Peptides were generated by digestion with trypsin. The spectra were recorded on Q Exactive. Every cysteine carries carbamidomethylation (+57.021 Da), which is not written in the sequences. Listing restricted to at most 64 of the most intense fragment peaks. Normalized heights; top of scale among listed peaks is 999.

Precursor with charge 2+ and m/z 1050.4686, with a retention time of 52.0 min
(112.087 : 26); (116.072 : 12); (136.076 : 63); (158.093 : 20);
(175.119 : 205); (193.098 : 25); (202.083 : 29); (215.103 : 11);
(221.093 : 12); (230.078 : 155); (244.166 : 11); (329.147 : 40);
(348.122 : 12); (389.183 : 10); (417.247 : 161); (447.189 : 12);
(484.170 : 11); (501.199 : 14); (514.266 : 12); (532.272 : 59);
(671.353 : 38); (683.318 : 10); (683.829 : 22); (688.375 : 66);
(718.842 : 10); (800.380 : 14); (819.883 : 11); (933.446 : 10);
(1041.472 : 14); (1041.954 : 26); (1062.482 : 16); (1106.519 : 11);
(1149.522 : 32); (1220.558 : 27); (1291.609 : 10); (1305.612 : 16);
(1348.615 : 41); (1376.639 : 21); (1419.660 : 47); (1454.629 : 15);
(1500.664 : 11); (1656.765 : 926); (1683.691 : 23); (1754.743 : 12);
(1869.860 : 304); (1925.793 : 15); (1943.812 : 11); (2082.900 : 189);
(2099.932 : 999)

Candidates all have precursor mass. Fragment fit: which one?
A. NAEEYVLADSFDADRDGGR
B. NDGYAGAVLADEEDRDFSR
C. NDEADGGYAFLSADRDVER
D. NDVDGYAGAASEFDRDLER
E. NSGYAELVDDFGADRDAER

D (NDVDGYAGAASEFDRDLER).

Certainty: confident
Peak identities: [(112.087, "Imm-R-NH3"), (136.076, "Imm-Y"), (158.093, "y1-NH3"), (175.119, "y1"), (193.098, "int. GY-CO"), (202.083, "a2"), (215.103, "int. DV"), (221.093, "int. GY"), (230.078, "b2"), (329.147, "b3"), (417.247, "y3"), (484.170, "b5-NH3"), (501.199, "b5"), (514.266, "y4-H2O"), (532.272, "y4"), (671.353, "y5-NH3"), (683.318, "y12++"), (688.375, "y5"), (718.842, "y13++"), (800.380, "y14++"), (819.883, "y15-H2O++"), (933.446, "y7-NH3"), (1041.472, "parent-H2O++"), (1041.954, "parent-NH3++"), (1062.482, "y8-NH3"), (1149.522, "y9-NH3"), (1220.558, "y10-NH3"), (1291.609, "y11-NH3"), (1348.615, "y12-NH3"), (1419.660, "y13-NH3"), (1656.765, "y15"), (1683.691, "b16"), (2099.932, "parent")]